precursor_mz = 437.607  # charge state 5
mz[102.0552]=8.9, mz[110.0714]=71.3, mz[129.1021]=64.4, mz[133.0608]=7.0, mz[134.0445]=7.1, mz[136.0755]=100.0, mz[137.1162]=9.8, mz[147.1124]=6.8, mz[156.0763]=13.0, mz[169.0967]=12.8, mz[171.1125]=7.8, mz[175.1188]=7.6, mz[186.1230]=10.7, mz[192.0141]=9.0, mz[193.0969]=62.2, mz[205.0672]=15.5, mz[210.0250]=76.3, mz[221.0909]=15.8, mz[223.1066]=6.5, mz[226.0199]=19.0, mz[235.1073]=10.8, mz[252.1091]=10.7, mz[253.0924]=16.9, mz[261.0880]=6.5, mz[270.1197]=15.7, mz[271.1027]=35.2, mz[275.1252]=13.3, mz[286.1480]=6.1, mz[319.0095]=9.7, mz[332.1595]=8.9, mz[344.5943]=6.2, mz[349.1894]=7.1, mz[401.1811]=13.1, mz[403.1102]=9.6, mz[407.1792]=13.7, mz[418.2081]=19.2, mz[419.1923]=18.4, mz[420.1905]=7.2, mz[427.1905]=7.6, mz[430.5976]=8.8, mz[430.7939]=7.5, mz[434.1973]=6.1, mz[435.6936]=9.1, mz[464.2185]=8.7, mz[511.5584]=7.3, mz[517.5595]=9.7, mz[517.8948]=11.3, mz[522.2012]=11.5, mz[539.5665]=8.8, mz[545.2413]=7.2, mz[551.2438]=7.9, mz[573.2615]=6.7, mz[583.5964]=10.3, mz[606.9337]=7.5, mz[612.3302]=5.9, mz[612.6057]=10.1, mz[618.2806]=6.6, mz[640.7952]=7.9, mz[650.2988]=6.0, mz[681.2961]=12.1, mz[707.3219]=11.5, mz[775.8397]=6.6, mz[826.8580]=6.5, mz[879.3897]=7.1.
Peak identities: 133.0608 y1 +N; 270.1197 y2 +H; 407.1792 y3 +H; 522.2012 y4 +N[Deamidated]; 650.2988 y5 +K; 707.3219 y6 +G; 435.6936 y7++ +Y; 775.8397 y12++; 517.5595 y12+++; 551.2438 y13+++ +T; 583.5964 y14+++ +P; 612.6057 y15+++ +S; 186.1230 b2 +KG; 349.1894 b3 +Y; 252.1091 y2-H2O; 253.0924 y2-NH3; 169.0967 b2-NH3; 332.1595 b3-NH3; 418.2081 b4-H2O; 419.1923 b4-NH3; 434.1973 p-NH3^5; 193.0969 int. GY-CO; 221.0909 int. GY; 275.1252 int. HH; 286.1480 int. RE; 102.0552 immonium E; 110.0714 immonium H; 136.0755 immonium Y; 517.8948 y12+++ isotope
Peptide: KGYSPTHREEEYGKN[Deamidated]HHN
Match confidence: almost certain, 98%
Not ruled out: nothing close
Matched intensity: 53%
Measured neutral mass: 2182.999 Da

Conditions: In terms of species, the sample is from Homo sapiens. Sample conditions: material: breast tumour tissue (FFPE) spiked with super-SILAC mix. The peptide ions were fragmented by HCD.